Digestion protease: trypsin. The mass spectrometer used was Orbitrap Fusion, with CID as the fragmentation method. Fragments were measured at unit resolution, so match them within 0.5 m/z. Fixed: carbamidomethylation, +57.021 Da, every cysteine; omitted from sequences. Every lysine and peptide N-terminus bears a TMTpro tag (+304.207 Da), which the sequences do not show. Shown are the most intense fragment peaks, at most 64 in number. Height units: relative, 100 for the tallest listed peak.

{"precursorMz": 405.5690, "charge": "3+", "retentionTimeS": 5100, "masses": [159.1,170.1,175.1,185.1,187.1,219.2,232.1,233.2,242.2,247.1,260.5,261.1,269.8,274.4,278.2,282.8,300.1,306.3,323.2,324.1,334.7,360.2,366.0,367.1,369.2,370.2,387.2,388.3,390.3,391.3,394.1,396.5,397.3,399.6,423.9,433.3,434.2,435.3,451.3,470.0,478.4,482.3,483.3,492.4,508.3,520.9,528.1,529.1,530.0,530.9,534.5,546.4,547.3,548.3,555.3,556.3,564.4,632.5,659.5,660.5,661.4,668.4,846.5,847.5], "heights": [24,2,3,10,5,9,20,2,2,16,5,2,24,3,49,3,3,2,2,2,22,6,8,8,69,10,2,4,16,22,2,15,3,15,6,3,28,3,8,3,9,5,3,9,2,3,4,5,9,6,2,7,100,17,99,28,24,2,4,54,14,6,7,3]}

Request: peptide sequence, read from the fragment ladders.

Precursor: m/z 405.5690; charge: 3+; neutral mass: 1213.685 Da.

y ladder as read from the C-terminus, with water plus a proton (19.018) as the base:
y1 175.1: +156.1 = R
y2 232.1: +57.0 = G
y3 369.2: +137.1 = H
y4 555.3: +186.1 = W
y5 668.4: +113.1 = L/I
Gap between the last y ion and the whole peptide (MH+): 546.3 = possibly E + L/I, or N + Q, after taking off the terminal +304.21

b ladder, read from the N-terminal end, beginning with a proton (1.007):
b1 434.2: +433.2 = E with the terminal +304.21
b2 547.3: +113.1 = L/I
b3 660.5: +113.2 = L/I
b4 846.5: +186.0 = W
Taking water and the last b ion from MH+ leaves 350.2 = an open gap

The matched peptide reads EIIWHGR and has a calculated mass of 1213.689 Da. Caveat: nothing in these steps tells L from I.

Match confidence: 0.99
Ions assigned:
175.1	y1
232.1	y2
369.2	y3
185.1	y3^2
555.3	y4
278.2	y4^2
668.4	y5
334.7	y5^2
391.3	y6^2
434.2	b1
547.3	b2
660.5	b3
846.5	b4
423.9	b4^2
492.4	b5^2
520.9	b6^2
632.5	a3
399.6	precursor-H2O^3
159.1	imm(W)
370.2	y3+i
435.3	b1+i
548.3	b2+i
556.3	y4+i
661.4	b3+i
847.5	b4+i